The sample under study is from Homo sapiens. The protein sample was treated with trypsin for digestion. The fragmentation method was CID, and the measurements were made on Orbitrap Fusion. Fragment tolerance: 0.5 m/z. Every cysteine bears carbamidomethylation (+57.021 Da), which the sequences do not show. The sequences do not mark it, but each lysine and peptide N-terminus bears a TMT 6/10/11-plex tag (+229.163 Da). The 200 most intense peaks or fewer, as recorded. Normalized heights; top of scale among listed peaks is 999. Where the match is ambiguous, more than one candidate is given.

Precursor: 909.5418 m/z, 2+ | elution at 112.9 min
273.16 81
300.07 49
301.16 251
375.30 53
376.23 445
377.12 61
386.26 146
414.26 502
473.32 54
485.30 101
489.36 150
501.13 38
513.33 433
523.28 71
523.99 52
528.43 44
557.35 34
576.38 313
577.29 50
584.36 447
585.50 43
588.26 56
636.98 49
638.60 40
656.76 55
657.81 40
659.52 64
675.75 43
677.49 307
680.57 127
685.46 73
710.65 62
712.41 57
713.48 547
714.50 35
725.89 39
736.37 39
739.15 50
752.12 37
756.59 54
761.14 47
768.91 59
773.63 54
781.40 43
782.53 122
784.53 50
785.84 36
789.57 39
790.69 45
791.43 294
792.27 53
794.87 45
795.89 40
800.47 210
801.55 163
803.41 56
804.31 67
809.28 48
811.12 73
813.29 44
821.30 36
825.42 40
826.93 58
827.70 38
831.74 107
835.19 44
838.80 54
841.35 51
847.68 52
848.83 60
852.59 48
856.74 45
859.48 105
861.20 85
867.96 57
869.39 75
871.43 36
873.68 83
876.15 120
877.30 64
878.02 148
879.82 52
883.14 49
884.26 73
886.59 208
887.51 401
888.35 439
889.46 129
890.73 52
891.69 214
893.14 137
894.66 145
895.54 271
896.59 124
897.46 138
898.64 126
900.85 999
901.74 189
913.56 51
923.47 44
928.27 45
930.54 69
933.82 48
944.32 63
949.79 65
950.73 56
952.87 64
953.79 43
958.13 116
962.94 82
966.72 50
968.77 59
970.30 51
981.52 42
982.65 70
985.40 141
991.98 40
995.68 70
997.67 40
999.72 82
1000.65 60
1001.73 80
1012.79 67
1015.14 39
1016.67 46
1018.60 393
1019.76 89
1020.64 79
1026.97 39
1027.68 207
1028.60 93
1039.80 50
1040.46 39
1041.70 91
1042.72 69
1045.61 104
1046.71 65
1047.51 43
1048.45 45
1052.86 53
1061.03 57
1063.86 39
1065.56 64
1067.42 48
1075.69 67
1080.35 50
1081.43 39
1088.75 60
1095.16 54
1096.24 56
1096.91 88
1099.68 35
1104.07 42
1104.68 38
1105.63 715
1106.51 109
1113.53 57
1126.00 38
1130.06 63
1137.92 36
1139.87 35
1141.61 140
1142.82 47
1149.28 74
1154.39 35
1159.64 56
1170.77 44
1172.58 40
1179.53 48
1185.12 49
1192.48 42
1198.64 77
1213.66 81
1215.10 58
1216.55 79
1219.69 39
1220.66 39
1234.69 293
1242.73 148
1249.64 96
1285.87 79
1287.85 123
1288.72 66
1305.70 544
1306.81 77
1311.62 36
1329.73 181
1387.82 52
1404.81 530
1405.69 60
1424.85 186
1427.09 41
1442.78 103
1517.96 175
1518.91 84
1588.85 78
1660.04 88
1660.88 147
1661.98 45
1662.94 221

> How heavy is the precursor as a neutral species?
The neutral mass is 1817.069 Da, from (m/z − 1.00728) × 2.

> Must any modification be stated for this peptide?
No modifications to list.

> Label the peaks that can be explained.
376.23 is y1 +K, 489.36 is y2 +I, 576.38 is y3 +S, 677.49 is y4 +T, 791.43 is y5 +N, 1018.60 is y7 +LN, 1105.63 is y8 +S, 1234.69 is y9 +E, 1305.70 is y10 +A, 1404.81 is y11 +V, 1517.96 is y12 +I, 301.16 is b1 +A, 414.26 is b2 +I, 513.33 is b3 +V, 584.36 is b4 +A, 713.48 is b5 +E, 800.47 is b6 +S, 913.56 is b7 +L, 1027.68 is b8 +N, 1141.61 is b9 +N, 1242.73 is b10 +T, 1329.73 is b11 +S, 1442.78 is b12 +I, 782.53 is b6-H2O, 895.54 is b7-H2O, 1424.85 is b12-H2O, 273.16 is a1, 386.26 is a2, 485.30 is a3, 685.46 is a5, 900.85 is prec-H2O++, 377.12 is y1 isotope, 577.29 is y3 isotope, 585.50 is b4 isotope, 714.50 is b5 isotope, 792.27 is y5 isotope, 896.59 is b7-H2O isotope, 1019.76 is y7 isotope, 1028.60 is b8 isotope, 1106.51 is y8 isotope, 1306.81 is y10 isotope, 1405.69 is y11 isotope, 1518.91 is y12 isotope

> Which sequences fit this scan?
AIVAESLNNTSIK, probability 99%

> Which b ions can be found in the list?
b1, b2, b3, b4, b5, b6, b7, b8, b9, b10, b11 and b12.

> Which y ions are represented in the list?
y1, y2, y3, y4, y5, y7, y8, y9, y10, y11 and y12.

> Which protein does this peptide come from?
Replication factor C subunit 1 (RFC1, P35251), residues 688 to 700.

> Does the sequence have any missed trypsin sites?
No site was missed.